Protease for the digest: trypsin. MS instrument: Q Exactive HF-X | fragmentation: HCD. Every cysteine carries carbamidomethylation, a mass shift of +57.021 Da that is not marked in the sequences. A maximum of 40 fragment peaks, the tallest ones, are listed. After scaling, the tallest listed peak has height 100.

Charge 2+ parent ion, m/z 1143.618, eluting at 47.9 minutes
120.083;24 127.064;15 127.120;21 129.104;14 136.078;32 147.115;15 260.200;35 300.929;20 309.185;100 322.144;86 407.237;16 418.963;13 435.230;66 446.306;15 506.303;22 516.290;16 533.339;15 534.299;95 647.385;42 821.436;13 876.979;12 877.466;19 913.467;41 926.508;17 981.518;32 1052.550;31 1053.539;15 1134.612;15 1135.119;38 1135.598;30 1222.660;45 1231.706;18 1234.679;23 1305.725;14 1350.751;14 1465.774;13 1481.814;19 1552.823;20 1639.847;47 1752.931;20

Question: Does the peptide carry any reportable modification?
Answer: None.

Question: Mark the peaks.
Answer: 534.30 b5, 322.14 b3, 435.23 b4, 1639.85 b16, 1222.66 y12, 647.39 b6, 1135.12 precursor-NH3 2+, 260.20 y2, 136.08 imm. Y, 981.52 y9, 1052.55 y10, 1234.68 b12, 506.30 a5, 1752.93 y17, 1552.82 y15, 877.47 b17 2+, 926.51 y18 2+, 516.29 b5-H2O, 407.24 a4, 1134.61 precursor-H2O 2+, 147.12 y1, 533.34 y5, 446.31 y4, 1305.73 b13, 1350.75 y13, 129.10 y1-H2O, 1465.77 y14, 876.98 y17 2+

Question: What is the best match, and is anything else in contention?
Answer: TGYIVISSDKGLAGNYNSSVIK
Posterior probability: 0.99
Alternative assignments: none found

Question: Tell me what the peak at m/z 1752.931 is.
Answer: The peak at m/z 1752.931 comes from y17, that is, the last 17 residues (ISSDKGLAGNYNSSVIK), charge 1+.